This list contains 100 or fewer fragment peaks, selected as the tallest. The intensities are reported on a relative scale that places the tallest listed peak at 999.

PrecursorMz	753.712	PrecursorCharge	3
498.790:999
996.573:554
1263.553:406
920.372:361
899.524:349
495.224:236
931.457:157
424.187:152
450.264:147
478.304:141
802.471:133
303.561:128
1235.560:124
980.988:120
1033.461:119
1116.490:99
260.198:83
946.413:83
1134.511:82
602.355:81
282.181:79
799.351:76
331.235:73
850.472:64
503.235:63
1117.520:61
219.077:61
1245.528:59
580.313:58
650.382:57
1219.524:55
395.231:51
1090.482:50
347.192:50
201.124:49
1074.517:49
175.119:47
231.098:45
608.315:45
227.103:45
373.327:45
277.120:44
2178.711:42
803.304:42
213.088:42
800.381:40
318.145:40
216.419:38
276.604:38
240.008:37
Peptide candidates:
  VW(diox)SRDEDITEPPSILAAAEK 0.40
Precursor neutral mass: 2258.114 Da
Ion assignments:
  201.124 internal SI
  213.088 internal TE-H2O
  227.103 internal EP
  231.098 internal TE
  318.145 b2
  347.192 y3
  395.231 internal PPSI
  450.264 y9++
  498.790 y10++
  602.355 y6
  802.471 y8
  899.524 y9
  920.372 b7
  996.573 y10
  1033.461 b8
  1116.490 b9-H2O
  1134.511 b9
  1235.560 a10
  1245.528 b10-H2O
  1263.553 b10

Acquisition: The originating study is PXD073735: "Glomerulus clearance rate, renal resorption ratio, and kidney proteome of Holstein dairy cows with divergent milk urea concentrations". The sample was taken from Bos taurus. Proteolytic enzyme: trypsin. Measurements were performed with Q Exactive HF as the instrument.